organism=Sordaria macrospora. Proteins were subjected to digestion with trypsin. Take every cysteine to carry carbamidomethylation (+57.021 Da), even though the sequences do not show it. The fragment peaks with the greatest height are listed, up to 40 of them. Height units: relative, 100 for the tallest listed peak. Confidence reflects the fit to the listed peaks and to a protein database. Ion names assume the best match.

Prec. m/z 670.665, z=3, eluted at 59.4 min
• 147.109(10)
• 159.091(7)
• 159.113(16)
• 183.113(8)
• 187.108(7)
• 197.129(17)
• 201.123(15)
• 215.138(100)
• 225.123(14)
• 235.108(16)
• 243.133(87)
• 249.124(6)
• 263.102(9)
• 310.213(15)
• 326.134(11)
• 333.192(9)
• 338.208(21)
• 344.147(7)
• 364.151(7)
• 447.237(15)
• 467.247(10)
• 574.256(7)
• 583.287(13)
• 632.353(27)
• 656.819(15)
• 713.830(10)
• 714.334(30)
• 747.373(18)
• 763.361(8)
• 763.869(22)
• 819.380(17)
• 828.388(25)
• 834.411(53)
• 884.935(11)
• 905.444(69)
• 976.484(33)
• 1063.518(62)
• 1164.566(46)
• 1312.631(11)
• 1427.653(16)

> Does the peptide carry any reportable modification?
No, none.

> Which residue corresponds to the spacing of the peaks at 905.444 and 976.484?
The match is alanine (A): gap 71.040, residue mass 71.037.

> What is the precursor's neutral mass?
Taking the proton mass 1.00728 off the m/z and then multiplying by 3 gives 2008.973 Da.

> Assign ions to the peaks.
imm(W) (159.091) | a2 (215.138) | b2-H2O (225.123) | int. DF-CO (235.108) | b2 (243.133) | int. FT (249.124) | int. DF (263.102) | int. EVD-H2O (326.134) | y2 (333.192) | b3-H2O (338.208) | int. EVD (344.147) | int. DFT (364.151) | y3 (447.237) | b4-H2O (467.247) | y5 (632.353) | y13^2+ (713.830) | y6 (747.373) | y14^2+ (763.361) | y15-NH3^2+ (819.380) | y7 (834.411) | y8 (905.444) | y9 (976.484) | y10 (1063.518) | y11 (1164.566)

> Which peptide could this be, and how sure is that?
1. ELIEVDFTSAASDGKNWK (confident)

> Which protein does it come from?
Metallo-beta-lactamase domain-containing protein (SMACR_07719, A0A8S8ZB48), residues 168 to 185.

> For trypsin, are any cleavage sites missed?
The peptide has 1, after K15.